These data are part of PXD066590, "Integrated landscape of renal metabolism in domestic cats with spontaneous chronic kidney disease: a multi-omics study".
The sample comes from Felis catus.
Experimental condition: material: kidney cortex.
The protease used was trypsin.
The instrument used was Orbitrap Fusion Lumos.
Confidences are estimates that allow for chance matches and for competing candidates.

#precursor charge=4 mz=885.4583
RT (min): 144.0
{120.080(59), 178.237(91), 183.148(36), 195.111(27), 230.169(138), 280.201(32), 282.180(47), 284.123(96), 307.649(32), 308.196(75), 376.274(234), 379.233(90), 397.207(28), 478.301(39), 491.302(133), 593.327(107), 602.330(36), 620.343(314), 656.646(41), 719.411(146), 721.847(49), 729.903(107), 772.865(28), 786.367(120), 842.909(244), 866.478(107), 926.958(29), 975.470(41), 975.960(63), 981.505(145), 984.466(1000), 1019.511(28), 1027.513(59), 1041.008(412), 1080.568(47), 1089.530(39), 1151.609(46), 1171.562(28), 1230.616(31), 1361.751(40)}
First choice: [TMT6plex]-SHC[Carbamidomethyl]ISEVERDELPADLPPLAVDFVEDK[TMT6plex], probability 0.99
Molecular formula: C150[13C]8H250N36[15N]2O51S
Theoretical neutral mass: 3537.8067 Da
Mass error: -0.7 ppm
Intensity explained: 93%
Protein match: Albumin (ALB, P49064)
Measured neutral mass: 3537.804 Da
Ion assignments:
{120.080(59) "imm. F", 178.237(91) "?", 183.148(36) "?", 195.111(27) "internal PP", 230.169(138) "tag ion", 280.201(32) "?", 282.180(47) "internal LPA", 284.123(96) "internal PAD", 307.649(32) "b3^2+", 308.196(75) "internal LPP", 376.274(234) "y1", 379.233(90) "internal PPLA", 397.207(28) "internal LPAD", 478.301(39) "internal PPLAV", 491.302(133) "y2", 593.327(107) "internal PPLAVD", 602.330(36) "y3-H2O", 620.343(314) "y3", 656.646(41) "b15^3+", 719.411(146) "y4", 721.847(49) "b10^2+", 729.903(107) "y11^2+", 772.865(28) "?", 786.367(120) "b11^2+", 842.909(244) "b12^2+", 866.478(107) "y5", 926.958(29) "b14^2+", 975.470(41) "b15-H2O^2+", 975.960(63) "b15-NH3^2+", 981.505(145) "y6", 984.466(1000) "b15^2+", 1019.511(28) "?", 1027.513(59) "?", 1041.008(412) "b16^2+", 1080.568(47) "y7", 1089.530(39) "b17^2+", 1151.609(46) "y8", 1171.562(28) "b8", 1230.616(31) "?", 1361.751(40) "y10"}